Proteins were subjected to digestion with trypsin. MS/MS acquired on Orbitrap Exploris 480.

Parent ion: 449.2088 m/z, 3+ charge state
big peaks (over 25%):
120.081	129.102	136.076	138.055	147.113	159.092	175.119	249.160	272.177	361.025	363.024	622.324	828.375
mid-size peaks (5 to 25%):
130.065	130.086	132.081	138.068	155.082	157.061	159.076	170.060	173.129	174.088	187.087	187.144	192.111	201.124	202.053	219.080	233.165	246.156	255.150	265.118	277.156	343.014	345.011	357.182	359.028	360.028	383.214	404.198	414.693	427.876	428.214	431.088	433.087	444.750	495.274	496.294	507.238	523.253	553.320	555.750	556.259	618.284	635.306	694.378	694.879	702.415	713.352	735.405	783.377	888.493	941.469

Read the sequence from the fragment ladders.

Since the precursor at m/z 449.2088 has charge 3+, its neutral mass is 1344.605 Da.

Starting from water plus a proton (19.018), the y series reads from the C-terminus:
y1 175.119: +156.101 = R
y2 246.156: +71.037 = A
y3 383.214: +137.058 = H
y4 496.294: +113.080 = L/I
y5 553.320: +57.026 = G
y6 713.352: +160.032 = C(+57.02)
y7 828.375: +115.023 = D
y8 941.469: +113.094 = L/I
From: last y ion; to: whole peptide (MH+); difference: 404.14 = a gap, not read here

What the steps support is [404.14 Da]LDC[Carbamidomethyl]GLHAR; they leave the rest open. Any L could be I.

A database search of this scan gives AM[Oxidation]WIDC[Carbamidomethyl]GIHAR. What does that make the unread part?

- AM[Oxidation]W: calculated 404.152, observed 404.14
The whole peptide comes to 1344.607 Da, against 1344.605 measured.

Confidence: almost certain
Annotation: {"y1": 175.119, "y2": 246.156, "y3": 383.214, "y3 2+": 192.111, "y4": 496.294, "y5": 553.320, "y6": 713.352, "y6 2+": 357.182, "y7": 828.375, "y7 2+": 414.693, "y8": 941.469, "b2": 219.080, "b2-CH4SO": 155.082, "precursor-CH4SO 3+": 427.876, "imm W": 159.092}